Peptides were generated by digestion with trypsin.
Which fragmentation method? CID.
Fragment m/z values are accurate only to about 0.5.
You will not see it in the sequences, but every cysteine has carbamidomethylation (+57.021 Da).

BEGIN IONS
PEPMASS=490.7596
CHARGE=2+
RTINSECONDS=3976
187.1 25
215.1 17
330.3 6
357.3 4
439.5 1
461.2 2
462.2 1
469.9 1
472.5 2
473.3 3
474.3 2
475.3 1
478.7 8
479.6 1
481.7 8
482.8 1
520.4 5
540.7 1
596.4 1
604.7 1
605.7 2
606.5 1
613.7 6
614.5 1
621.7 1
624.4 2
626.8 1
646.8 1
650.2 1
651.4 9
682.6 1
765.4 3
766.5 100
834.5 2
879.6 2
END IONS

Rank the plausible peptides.
TLDMYPIK
Certainty: high
Close rivals: none found

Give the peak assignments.
y3 at 357.3, y4 at 520.4, y5 at 651.4, y6 at 766.5, b2 at 215.1, b3 at 330.3, b7 at 834.5, a2 at 187.1, p-18^2 at 481.7

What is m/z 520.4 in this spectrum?
mz=520.4; ion=y4; description=the last 4 residues (YPIK), charge 1+